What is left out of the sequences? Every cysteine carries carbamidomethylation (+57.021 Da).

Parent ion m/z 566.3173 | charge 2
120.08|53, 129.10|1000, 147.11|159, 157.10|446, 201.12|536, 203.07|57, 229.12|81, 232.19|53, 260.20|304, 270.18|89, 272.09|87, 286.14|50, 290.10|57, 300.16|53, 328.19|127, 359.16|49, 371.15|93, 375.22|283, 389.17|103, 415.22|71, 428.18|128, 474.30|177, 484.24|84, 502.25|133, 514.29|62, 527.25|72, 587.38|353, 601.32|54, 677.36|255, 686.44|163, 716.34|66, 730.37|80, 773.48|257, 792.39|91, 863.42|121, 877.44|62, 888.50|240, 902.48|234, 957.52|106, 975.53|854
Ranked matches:
#1 (+43.01)-ISDSVLVDIK [confident, 99%]
Mods: carbamylation on the N-terminus
Monoisotopic mass: 1130.6183 Da
Precursor error: +1.5 ppm
Explained intensity: 78%
Cleavages seen: 9 of 9
Protein match: T-complex protein 1 subunit epsilon (CCT5, P48643)
Residues: 151-160
Organism: Homo sapiens
Fragment matches:
120.08|53 <?>, 129.10|1000 <a1>, 147.11|159 <y1>, 157.10|446 <b1>, 201.12|536 <internal-DI-CO>, 203.07|57 <internal-SD>, 229.12|81 <internal-DI>, 232.19|53 <?>, 260.20|304 <y2>, 270.18|89 <?>, 272.09|87 <internal-SDS-H2O>, 286.14|50 <?>, 290.10|57 <internal-SDS>, 300.16|53 <?>, 328.19|127 <internal-LVD>, 359.16|49 <b3>, 371.15|93 <?>, 375.22|283 <y3>, 389.17|103 <internal-SDSV>, 415.22|71 <internal-DSVL>, 428.18|128 <b4-H2O>, 474.30|177 <y4>, 484.24|84 <?>, 502.25|133 <?>, 514.29|62 <?>, 527.25|72 <b5-H2O>, 587.38|353 <y5>, 601.32|54 <?>, 677.36|255 <?>, 686.44|163 <y6>, 716.34|66 <?>, 730.37|80 <?>, 773.48|257 <y7>, 792.39|91 <?>, 863.42|121 <?>, 877.44|62 <?>, 888.50|240 <y8>, 902.48|234 <?>, 957.52|106 <y9-H2O>, 975.53|854 <y9>

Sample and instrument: The sample is from Homo sapiens. Conditions of this sample: run type: fraction series; strain: HEK293; material: cells; fraction: 03. Digest: trypsin. Precursor fragmentation: HCD.